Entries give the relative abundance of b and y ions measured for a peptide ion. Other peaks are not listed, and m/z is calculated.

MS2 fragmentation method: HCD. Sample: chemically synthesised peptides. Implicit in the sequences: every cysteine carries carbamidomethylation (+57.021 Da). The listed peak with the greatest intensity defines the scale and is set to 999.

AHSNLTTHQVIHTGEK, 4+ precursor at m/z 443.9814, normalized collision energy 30
147.113 / 310 y1, 167.092 / 60 y3++, 209.103 / 999 b2, 286.145 / 210 y5++, 296.135 / 70 b3, 333.177 / 260 y3, 350.189 / 70 y9+++, 410.178 / 300 b4, 434.225 / 460 y4, 447.234 / 190 b12+++
495.741 / 340 b9++, 523.262 / 250 b5, 524.780 / 420 y9++, 545.275 / 220 b10++, 571.283 / 370 y5, 575.304 / 100 y10++, 601.817 / 80 b11++, 625.828 / 90 y11++, 682.370 / 110 y12++, 684.367 / 240 y6
783.436 / 90 y7, 911.495 / 220 y8

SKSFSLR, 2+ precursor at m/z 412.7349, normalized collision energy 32
175.119 / 260 y1, 216.134 / 150 b2, 288.203 / 30 y2, 303.166 / 20 b3, 369.219 / 50 y6++, 375.235 / 60 y3, 522.303 / 200 y4, 609.336 / 999 y5

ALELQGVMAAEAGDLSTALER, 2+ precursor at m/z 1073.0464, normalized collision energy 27
175.119 / 90 y1, 185.128 / 200 b2, 304.162 / 100 y2, 314.171 / 330 b3, 417.246 / 100 y3, 427.255 / 140 b4, 488.283 / 80 y4, 555.314 / 130 b5, 581.291 / 60 y11++, 589.330 / 100 y5
612.335 / 130 b6, 676.362 / 140 y6, 711.404 / 280 b7, 789.446 / 180 y7, 842.444 / 150 b8, 859.923 / 90 y17++, 904.473 / 60 y8, 913.481 / 120 b9, 916.465 / 50 y18++, 961.495 / 450 y9
984.518 / 60 b10, 1032.532 / 380 y10, 1113.561 / 50 b11, 1161.575 / 549 y11, 1232.612 / 669 y12, 1303.649 / 699 y13, 1434.689 / 999 y14, 1533.758 / 130 y15, 1590.779 / 599 y16

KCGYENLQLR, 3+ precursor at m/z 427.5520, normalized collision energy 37
175.119 / 899 y1, 288.203 / 999 y2, 289.133 / 180 b2, 346.154 / 130 b3, 416.262 / 989 y3, 509.218 / 320 b4, 529.346 / 350 y4, 638.260 / 150 b5, 643.389 / 210 y5, 752.303 / 140 b6
865.387 / 50 b7